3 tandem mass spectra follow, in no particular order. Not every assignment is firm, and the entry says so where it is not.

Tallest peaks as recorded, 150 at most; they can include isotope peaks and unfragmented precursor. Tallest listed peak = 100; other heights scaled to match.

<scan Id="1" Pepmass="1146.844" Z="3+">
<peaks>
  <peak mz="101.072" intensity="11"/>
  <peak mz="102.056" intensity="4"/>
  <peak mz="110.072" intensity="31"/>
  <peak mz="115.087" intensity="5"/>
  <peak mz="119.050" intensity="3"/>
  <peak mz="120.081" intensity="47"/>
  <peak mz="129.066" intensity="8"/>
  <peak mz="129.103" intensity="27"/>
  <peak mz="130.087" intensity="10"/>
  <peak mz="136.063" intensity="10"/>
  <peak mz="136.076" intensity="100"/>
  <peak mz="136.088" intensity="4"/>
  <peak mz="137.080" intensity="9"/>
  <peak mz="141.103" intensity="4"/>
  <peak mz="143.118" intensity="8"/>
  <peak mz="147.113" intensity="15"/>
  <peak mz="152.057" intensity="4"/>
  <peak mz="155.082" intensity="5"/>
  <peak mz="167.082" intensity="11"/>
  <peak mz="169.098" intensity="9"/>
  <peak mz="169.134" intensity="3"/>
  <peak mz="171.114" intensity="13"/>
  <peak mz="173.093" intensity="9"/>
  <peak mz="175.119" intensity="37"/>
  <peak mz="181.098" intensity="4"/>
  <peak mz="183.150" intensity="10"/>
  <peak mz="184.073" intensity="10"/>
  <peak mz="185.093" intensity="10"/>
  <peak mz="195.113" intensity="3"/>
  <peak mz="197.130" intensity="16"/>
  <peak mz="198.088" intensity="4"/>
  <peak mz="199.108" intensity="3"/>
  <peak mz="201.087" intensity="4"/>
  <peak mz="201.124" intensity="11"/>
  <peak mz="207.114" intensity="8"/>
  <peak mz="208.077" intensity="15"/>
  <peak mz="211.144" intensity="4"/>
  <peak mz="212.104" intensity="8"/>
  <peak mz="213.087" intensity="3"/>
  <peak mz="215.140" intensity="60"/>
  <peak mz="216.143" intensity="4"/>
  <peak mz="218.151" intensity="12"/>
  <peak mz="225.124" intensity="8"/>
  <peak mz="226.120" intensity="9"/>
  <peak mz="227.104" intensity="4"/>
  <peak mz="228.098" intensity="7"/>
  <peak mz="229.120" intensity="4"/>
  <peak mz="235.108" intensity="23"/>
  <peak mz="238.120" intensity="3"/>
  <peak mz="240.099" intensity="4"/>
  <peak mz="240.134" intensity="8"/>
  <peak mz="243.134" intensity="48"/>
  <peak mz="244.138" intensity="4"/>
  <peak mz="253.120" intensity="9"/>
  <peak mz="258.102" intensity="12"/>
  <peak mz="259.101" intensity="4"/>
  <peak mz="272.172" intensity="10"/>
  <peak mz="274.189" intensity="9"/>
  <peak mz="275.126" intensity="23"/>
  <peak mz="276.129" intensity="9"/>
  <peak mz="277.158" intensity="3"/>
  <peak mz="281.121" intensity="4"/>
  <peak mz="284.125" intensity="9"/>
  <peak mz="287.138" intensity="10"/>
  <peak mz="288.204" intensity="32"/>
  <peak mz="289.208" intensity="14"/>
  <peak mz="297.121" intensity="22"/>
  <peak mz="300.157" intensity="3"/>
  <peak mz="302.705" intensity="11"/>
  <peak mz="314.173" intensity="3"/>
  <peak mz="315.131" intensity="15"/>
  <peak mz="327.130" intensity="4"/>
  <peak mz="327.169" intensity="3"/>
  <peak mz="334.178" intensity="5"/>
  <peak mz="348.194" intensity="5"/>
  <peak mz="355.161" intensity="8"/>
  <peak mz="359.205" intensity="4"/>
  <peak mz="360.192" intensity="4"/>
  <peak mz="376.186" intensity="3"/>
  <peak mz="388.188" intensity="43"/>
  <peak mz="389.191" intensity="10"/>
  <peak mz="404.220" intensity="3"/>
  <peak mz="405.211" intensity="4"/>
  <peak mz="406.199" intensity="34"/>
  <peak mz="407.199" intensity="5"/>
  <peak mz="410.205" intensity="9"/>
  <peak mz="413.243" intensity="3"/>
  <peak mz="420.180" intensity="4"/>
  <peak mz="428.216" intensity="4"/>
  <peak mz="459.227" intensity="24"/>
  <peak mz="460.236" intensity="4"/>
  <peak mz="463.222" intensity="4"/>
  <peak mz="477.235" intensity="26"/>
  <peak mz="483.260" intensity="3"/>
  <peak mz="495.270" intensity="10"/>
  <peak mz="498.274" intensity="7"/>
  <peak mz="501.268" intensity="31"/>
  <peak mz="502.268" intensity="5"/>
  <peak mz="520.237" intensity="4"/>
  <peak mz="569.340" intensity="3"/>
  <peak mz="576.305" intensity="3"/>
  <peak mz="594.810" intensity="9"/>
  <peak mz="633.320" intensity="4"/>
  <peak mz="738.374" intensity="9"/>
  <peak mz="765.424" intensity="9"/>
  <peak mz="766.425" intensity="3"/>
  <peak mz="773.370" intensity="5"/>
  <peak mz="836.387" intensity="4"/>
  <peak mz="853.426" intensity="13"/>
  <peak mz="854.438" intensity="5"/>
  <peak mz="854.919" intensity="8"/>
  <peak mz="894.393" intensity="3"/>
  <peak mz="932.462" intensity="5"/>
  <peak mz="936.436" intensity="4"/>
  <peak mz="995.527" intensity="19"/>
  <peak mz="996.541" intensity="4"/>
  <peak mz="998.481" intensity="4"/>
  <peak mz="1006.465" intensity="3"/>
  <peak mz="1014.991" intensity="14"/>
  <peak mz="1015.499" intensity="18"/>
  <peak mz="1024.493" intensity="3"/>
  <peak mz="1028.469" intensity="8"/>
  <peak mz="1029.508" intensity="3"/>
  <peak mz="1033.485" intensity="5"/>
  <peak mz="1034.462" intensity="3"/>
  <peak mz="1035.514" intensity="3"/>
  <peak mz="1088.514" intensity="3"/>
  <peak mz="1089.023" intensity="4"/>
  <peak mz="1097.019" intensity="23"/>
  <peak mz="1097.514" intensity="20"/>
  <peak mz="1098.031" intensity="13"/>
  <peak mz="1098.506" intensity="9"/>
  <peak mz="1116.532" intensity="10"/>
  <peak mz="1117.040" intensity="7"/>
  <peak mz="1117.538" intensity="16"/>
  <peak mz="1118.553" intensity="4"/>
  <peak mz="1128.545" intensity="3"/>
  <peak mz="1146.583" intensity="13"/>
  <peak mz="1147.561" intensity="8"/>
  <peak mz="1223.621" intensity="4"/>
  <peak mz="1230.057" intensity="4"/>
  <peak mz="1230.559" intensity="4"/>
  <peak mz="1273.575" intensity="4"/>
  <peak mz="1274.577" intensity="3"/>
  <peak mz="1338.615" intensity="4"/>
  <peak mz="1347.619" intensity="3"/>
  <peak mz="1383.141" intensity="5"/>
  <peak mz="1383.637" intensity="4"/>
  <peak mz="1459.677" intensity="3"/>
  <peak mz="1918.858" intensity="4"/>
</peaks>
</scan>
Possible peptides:
1) ELYAVATDEDGFPNHDLNDLDTRPAS(ph)PGEAK via the M+1 peak | 80%
Precursor neutral mass: 3437.510 Da (M+1 peak)
Assigned peaks:
a1	102.06
Imm-H	110.07
Imm-F	120.08
y1-H2O	129.10
y1-NH3	130.09
Imm-Y	136.08
Imm-Y isotope	137.08
PA-CO internal	141.10
AV-CO internal	143.12
y1	147.11
PG internal	155.08
PA internal	169.10
AV internal	171.11
AT internal	173.09
EA internal	201.09
y2-NH3	201.12
YA-CO internal	207.11
PN internal	212.10
a2	215.14
a2 isotope	216.14
y2	218.15
b2-H2O	225.12
DL internal	229.12
YA internal	235.11
b2	243.13
b2 isotope	244.14
PGE internal	284.13
YAV internal	334.18
LYA internal	348.19
PGEA internal	355.16
b3-H2O	388.19
b3-H2O isotope	389.19
YAVA internal	405.21
b3	406.20
b3 isotope	407.20
b4-H2O	459.23
b4	477.24
y5-H2O	483.26
y5	501.27
y5 isotope	502.27
b5	576.31
y8-H3PO4	738.37
y10-H3PO4	995.53
y19-H3PO4 2+	1014.99
y19-H3PO4 2+ isotope	1015.50

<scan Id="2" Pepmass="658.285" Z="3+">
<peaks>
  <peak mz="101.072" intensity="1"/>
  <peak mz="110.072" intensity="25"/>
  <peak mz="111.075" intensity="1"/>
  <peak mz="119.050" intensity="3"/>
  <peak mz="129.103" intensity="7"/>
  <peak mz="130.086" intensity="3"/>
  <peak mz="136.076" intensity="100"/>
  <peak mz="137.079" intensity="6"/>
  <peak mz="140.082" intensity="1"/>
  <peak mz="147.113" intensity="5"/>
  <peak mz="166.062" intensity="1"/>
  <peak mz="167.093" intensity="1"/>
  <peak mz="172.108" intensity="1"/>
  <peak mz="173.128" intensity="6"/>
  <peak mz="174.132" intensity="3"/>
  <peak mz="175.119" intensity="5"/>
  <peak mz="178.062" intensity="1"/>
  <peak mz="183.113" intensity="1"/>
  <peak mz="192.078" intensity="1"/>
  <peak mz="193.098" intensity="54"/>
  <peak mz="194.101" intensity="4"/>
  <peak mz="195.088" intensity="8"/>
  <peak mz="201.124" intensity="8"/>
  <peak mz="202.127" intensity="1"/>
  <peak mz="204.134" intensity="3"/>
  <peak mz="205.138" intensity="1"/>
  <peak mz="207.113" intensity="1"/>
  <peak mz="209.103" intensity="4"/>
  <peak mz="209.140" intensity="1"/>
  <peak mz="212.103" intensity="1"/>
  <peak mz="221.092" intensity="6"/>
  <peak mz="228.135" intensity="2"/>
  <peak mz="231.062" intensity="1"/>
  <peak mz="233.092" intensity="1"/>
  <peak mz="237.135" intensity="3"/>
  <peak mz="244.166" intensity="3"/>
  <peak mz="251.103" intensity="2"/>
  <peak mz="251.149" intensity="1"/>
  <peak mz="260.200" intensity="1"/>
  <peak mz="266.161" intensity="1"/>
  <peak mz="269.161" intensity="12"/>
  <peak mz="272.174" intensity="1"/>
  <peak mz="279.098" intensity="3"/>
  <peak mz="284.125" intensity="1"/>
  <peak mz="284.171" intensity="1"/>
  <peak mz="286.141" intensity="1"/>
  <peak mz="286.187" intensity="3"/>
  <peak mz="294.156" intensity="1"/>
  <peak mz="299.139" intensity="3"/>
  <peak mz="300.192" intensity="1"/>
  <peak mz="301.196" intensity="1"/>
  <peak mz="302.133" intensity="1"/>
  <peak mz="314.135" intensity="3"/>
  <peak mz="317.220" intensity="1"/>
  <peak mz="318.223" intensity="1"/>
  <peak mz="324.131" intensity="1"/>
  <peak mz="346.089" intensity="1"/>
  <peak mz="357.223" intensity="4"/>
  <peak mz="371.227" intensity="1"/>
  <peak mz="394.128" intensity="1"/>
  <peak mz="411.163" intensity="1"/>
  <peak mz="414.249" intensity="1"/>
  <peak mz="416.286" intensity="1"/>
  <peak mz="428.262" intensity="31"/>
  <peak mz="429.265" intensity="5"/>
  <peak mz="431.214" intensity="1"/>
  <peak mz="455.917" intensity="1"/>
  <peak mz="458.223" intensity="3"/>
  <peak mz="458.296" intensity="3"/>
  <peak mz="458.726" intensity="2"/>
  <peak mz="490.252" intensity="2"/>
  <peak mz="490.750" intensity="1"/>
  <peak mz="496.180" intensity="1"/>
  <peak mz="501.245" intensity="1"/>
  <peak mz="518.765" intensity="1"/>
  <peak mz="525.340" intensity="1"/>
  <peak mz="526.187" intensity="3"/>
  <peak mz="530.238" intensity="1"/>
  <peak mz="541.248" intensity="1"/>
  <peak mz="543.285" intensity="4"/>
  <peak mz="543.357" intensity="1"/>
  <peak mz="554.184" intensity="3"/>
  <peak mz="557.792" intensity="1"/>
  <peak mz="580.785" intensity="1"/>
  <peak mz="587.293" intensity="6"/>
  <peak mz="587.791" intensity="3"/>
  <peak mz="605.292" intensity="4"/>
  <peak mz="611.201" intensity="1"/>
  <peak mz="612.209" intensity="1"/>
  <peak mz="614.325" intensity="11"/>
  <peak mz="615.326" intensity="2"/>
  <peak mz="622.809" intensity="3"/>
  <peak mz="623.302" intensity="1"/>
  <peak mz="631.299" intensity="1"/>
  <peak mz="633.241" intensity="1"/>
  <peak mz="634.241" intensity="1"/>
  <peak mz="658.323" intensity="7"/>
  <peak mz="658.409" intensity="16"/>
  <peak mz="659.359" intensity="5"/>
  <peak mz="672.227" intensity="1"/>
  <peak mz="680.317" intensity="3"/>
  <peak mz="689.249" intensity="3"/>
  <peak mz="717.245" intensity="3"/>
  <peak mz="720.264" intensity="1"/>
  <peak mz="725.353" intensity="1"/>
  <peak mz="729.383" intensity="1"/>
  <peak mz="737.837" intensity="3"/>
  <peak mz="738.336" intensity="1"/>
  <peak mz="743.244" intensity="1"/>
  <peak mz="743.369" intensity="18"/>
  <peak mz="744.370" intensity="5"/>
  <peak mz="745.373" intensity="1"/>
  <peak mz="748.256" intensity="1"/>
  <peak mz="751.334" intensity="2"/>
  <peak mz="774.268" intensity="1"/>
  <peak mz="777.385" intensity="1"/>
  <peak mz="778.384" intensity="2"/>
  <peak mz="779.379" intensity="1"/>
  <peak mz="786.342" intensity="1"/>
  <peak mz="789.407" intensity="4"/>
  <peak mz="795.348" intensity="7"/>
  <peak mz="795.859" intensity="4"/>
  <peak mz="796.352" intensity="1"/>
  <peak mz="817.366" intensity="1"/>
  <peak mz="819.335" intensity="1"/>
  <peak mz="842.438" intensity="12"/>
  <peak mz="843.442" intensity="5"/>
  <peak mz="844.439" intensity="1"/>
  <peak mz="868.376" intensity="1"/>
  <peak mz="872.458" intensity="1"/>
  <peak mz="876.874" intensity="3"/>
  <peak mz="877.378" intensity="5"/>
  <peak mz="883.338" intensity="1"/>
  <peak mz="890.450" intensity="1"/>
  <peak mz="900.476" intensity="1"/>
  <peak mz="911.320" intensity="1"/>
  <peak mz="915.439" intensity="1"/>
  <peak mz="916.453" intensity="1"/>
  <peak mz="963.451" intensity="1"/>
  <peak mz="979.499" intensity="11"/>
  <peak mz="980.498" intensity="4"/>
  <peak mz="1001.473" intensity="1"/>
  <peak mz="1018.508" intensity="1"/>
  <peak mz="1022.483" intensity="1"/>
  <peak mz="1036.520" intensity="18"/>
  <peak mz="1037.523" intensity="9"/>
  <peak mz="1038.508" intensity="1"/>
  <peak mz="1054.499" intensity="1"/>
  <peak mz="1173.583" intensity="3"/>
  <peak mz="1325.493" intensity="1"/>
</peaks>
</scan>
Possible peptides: no confident match
Precursor neutral mass: 1971.833 Da

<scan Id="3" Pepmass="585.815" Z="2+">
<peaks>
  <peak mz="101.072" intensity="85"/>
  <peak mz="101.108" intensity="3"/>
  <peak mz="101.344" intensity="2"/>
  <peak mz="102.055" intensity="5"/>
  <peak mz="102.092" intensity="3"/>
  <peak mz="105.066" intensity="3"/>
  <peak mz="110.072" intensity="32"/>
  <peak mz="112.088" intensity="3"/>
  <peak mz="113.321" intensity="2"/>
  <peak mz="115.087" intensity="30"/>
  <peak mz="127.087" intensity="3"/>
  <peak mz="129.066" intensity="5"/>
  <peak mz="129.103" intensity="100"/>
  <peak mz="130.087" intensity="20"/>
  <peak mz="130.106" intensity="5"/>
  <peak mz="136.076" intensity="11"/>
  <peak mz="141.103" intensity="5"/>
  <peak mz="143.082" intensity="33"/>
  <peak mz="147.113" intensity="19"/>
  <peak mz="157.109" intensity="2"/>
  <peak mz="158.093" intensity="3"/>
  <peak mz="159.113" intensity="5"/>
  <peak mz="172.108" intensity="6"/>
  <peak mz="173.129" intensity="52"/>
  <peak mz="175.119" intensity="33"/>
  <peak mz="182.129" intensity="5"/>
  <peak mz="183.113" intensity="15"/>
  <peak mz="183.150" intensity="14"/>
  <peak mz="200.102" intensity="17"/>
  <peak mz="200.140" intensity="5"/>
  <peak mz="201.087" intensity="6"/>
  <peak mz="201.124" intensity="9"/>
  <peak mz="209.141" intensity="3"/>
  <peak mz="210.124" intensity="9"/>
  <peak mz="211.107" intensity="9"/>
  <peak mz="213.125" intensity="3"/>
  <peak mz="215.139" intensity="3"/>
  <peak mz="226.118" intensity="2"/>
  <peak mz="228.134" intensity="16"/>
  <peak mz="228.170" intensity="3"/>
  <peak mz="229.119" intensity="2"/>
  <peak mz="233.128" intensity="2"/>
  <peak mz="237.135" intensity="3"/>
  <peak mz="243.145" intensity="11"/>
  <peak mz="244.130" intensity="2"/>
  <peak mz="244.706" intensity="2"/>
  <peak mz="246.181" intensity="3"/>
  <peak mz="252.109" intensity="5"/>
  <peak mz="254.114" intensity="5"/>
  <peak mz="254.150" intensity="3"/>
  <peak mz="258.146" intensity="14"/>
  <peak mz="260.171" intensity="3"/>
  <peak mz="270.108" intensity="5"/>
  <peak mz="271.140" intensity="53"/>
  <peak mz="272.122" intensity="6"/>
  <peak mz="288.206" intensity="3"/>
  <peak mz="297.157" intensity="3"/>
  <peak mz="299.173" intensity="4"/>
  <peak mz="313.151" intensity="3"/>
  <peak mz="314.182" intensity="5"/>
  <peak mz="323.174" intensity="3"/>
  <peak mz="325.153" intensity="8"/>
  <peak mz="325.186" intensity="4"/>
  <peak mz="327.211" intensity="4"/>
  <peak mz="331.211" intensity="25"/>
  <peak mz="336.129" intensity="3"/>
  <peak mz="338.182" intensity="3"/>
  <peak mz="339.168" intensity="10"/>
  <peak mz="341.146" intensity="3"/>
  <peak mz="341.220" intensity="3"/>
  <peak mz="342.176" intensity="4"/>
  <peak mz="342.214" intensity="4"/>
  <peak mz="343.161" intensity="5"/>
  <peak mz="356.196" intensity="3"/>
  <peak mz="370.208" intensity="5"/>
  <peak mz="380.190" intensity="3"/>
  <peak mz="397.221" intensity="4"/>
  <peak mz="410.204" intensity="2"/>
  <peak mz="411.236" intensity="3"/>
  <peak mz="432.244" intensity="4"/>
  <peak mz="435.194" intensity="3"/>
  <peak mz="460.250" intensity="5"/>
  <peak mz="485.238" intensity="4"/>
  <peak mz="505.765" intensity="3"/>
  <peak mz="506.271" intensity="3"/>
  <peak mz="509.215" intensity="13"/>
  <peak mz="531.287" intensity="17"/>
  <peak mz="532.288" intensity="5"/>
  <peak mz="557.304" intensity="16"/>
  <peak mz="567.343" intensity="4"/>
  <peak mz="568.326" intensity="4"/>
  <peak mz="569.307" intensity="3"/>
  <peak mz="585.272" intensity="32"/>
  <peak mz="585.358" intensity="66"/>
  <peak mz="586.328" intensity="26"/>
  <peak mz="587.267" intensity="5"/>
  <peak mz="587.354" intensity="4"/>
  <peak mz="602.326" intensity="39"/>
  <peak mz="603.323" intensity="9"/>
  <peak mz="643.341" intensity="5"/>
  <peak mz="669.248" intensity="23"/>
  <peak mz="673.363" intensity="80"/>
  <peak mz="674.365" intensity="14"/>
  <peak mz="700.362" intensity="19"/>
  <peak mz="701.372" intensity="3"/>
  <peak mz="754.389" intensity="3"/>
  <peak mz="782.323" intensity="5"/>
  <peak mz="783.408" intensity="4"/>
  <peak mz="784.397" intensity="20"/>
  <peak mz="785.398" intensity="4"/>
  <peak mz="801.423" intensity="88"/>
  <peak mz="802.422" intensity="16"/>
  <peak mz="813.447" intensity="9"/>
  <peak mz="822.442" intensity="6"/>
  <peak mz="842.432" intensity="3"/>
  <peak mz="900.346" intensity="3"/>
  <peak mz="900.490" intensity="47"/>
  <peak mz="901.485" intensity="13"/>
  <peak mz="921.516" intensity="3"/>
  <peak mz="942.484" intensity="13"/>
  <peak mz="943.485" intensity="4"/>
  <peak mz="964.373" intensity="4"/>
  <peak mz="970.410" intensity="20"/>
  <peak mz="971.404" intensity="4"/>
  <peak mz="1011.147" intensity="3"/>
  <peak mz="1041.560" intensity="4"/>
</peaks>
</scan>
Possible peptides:
1) AAQVQAAAEAAR(me) | 40%
Precursor neutral mass: 1169.615 Da
Assigned peaks:
Imm-Q	101.07
Imm-E	102.06
a2	115.09
b2	143.08
y1-NH3	172.11
a3	243.15
b3-NH3	254.11
y2	260.17
b3	271.14
AAE internal	272.12
AQV internal	299.17
y3-NH3	314.18
y3	331.21
QAAA internal	342.18
a4	342.21
AAAE internal	343.16
QVQ internal	356.20
b4	370.21
y4	460.25
y10-H2O 2+	505.77
y10-NH3 2+	506.27
y5	531.29
y5 isotope	532.29
b6	569.31
y6	602.33
y7	673.36
y7 isotope	674.37
y8-H2O	783.41
y8-NH3	784.40
y8-NH3 isotope	785.40
y8	801.42
y8 isotope	802.42
y9	900.49

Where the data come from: The sample derives from Neurospora crassa. The protease here was trypsin. What were the spectra measured on? Q Exactive.